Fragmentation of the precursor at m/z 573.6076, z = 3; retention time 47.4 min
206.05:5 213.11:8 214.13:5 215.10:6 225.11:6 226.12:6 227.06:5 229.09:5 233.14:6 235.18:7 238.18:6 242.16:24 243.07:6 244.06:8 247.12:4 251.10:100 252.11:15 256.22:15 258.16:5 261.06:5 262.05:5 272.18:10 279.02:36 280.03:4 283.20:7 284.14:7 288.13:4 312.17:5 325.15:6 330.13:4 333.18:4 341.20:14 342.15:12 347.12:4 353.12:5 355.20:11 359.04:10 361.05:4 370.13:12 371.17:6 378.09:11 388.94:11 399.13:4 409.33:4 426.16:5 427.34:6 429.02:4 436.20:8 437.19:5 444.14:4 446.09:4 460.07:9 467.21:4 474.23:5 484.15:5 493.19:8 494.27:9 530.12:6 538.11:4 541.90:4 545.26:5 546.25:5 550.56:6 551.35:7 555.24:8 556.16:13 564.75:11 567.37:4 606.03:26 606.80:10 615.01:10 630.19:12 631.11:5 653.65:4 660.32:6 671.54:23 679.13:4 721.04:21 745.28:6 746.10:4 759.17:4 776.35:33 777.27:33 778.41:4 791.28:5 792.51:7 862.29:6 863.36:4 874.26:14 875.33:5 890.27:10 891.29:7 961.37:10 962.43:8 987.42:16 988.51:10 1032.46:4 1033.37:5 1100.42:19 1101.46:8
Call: DYVLQLLEDHC(+57.02)ADK
Certainty: 99%
Precursor mass error: +1.6 ppm
Cleavages seen: 11 of 13
Protein: Asparagine synthetase [glutamine-hydrolyzing] 1 (asnB, P54420)
Order taken from the database: D1-Y2, D13-K14
Assigned peaks: y2 at 262.05, y3 at 333.18, y4 at 493.19, y5 at 630.19, y6 at 745.28, y7 at 874.26, y8 at 987.42, y8^2+ at 494.27, y9 at 1100.42, y10^2+ at 615.01, y11^2+ at 671.54, y12^2+ at 721.04, b2 at 279.02, b3 at 378.09, y2-H2O at 244.06, b2-H2O at 261.06, a2 at 251.10, y5 isotope at 631.11, y7 isotope at 875.33, y8 isotope at 988.51, y9 isotope at 1101.46

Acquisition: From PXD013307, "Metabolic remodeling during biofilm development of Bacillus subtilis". Taxon: Bacillus subtilis subsp. subtilis NCIB 3610 = ATCC 6051 = DSM 10. The sample: strain: NCIB 3610; material: pellicle biofilm cells; time: 32 h. enzyme=trypsin. Ion dissociation was performed by HCD. Fragment tolerance: 0.5 m/z.